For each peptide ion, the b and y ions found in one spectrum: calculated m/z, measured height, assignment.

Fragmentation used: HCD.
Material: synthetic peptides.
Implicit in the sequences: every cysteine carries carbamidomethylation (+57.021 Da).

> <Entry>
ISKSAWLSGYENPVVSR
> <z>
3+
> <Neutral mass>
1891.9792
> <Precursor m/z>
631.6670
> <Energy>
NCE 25
201.123   5.0 <b2>
262.151   17.0 <y2>
279.174   43.0 <y5++>
336.195   16.0 <y6++>
337.187   2.0 <b6++>
361.219   17.0 <y3>
393.729   7.0 <b7++>
400.717   7.0 <y7++>
437.245   3.0 <b8++>
460.288   12.0 <y4>
465.756   3.0 <b9++>
482.248   7.0 <y8++>
487.287   5.0 <b5>
510.759   5.0 <y9++>
547.287   5.0 <b10++>
554.275   14.0 <y10++>
557.341   100.0 <y5>
610.817   5.0 <y11++>
611.809   13.0 <b11++>
668.830   17.0 <b12++>
671.383   60.0 <y6>
673.367   26.0 <b6>
766.891   3.0 <b14++>
786.451   23.0 <b7>
800.426   42.0 <y7>
846.939   6.0 <y15++>
873.483   12.0 <b8>
890.455   12.0 <y16++>
930.504   19.0 <b9>
963.489   12.0 <y8>
1020.511   21.0 <y9>
1093.568   12.0 <b10>
1107.543   20.0 <y10>
1222.610   11.0 <b11>
1336.653   7.0 <b12>

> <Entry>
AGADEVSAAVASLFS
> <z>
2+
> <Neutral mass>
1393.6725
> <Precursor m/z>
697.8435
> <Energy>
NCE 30
106.050   3.0 <y1>
129.066   2.0 <b2>
200.103   3.0 <b3>
253.118   100.0 <y2>
315.130   8.0 <b4>
366.202   5.0 <y3>
444.173   9.0 <b5>
453.234   3.0 <y4>
524.271   3.0 <y5>
543.241   13.0 <b6>
623.340   5.0 <y6>
630.273   4.0 <b7>
694.377   3.0 <y7>
701.310   12.0 <b8>
772.347   33.0 <b9>
871.416   30.0 <b10>
942.453   13.0 <b11>

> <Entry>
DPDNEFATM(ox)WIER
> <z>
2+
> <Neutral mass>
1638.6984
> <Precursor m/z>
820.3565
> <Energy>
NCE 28
175.119   19.0 <y1>
213.087   22.0 <b2>
304.162   34.0 <y2>
328.114   34.0 <b3>
417.246   22.0 <y3>
442.157   34.0 <b4>
535.260   2.0 <y8++>
571.199   74.0 <b5>
603.325   34.0 <y4>
656.803   2.0 <y10++>
718.268   29.0 <b6>
750.360   28.0 <y5>
762.843   18.0 <y12++>
789.305   18.0 <b7>
851.408   73.0 <y6>
890.353   7.0 <b8>
922.445   97.0 <y7>
1037.388   4.0 <b9>
1069.514   100.0 <y8>
1198.556   27.0 <y9>
1223.467   3.0 <b10>
1312.599   19.0 <y10>
1336.551   2.0 <b11>
1427.626   11.0 <y11>
1465.594   1.0 <b12>

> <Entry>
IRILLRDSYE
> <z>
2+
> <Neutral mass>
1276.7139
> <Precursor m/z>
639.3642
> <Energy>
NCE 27
148.060   8.0 <y1>
270.192   12.0 <b2>
311.124   9.0 <y2>
383.277   11.0 <b3>
440.790   100.0 <b7++>
484.306   13.0 <b8++>
496.361   4.0 <b4>
565.838   23.0 <b9++>
582.822   4.0 <y9++>
609.445   6.0 <b5>
669.284   3.0 <y5>
782.368   9.0 <y6>
895.452   12.0 <y7>
1008.536   39.0 <y8>

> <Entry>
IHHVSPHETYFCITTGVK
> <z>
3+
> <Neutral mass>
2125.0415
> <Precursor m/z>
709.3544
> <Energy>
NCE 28
147.113   8.0 <y1>
246.181   3.0 <y2>
251.150   83.0 <b2>
303.203   5.0 <y3>
336.185   1.0 <b6++>
388.209   20.0 <b3>
404.250   7.0 <y4>
404.714   17.0 <b7++>
469.236   19.0 <b8++>
487.278   7.0 <b4>
505.298   8.0 <y5>
519.759   14.0 <b9++>
574.310   5.0 <b5>
601.291   6.0 <b10++>
618.382   6.0 <y6>
674.825   4.0 <b11++>
728.350   15.0 <y12++>
754.841   4.0 <b12++>
776.877   13.0 <y13++>
778.413   17.0 <y7>
808.421   4.0 <b7>
811.383   3.0 <b13++>
820.393   16.0 <y14++>
861.906   3.0 <b14++>
869.927   18.0 <y15++>
925.481   27.0 <y8>
937.464   1.0 <b8>
938.457   100.0 <y16++>
940.941   1.0 <b16++>
1006.986   1.0 <y17++>
1088.544   15.0 <y9>
1189.592   19.0 <y10>
1318.635   11.0 <y11>
1552.746   3.0 <y13>
1639.778   2.0 <y14>

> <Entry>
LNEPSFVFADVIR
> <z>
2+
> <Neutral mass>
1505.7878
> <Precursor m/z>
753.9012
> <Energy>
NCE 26
175.119   6.0 <y1>
228.134   76.0 <b2>
288.203   5.0 <y2>
357.177   71.0 <b3>
387.271   7.0 <y3>
454.230   2.0 <b4>
502.298   9.0 <y4>
541.262   2.0 <b5>
573.336   21.0 <y5>
575.816   87.0 <y10++>
640.338   17.0 <y11++>
688.330   6.0 <b6>
697.359   3.0 <y12++>
720.404   59.0 <y6>
787.398   6.0 <b7>
819.472   29.0 <y7>
934.467   1.0 <b8>
966.541   11.0 <y8>
1053.573   13.0 <y9>
1150.625   100.0 <y10>
1279.668   14.0 <y11>
1393.711   1.0 <y12>

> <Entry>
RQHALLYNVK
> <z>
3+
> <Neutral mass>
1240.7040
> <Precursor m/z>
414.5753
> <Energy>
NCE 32
147.113   25.0 <y1>
211.617   74.0 <b3++>
246.181   18.0 <y2>
247.135   66.0 <b4++>
285.167   26.0 <b2>
303.677   49.0 <b5++>
360.224   61.0 <y3>
422.226   100.0 <b3>
441.751   7.0 <b7++>
493.263   53.0 <b4>
498.772   5.0 <b8++>
523.287   34.0 <y4>
606.347   30.0 <b5>
636.372   29.0 <y5>
719.431   21.0 <b6>
749.456   12.0 <y6>
820.493   3.0 <y7>
882.494   6.0 <b7>
996.537   5.0 <b8>

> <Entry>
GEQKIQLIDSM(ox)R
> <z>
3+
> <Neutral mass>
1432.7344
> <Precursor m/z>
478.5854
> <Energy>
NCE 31
175.119   3.0 <y1>
187.071   24.0 <b2>
315.130   8.0 <b3>
319.152   4.0 <y5++>
322.154   2.0 <y2>
342.687   6.0 <b6++>
399.229   2.0 <b7++>
409.186   27.0 <y3>
443.225   5.0 <b4>
524.213   100.0 <y4>
556.309   13.0 <b5>
560.313   9.0 <y9++>
624.342   6.0 <y10++>
637.297   42.0 <y5>
684.367   26.0 <b6>
750.381   17.0 <y6>
797.452   27.0 <b7>
878.440   5.0 <y7>
991.524   6.0 <y8>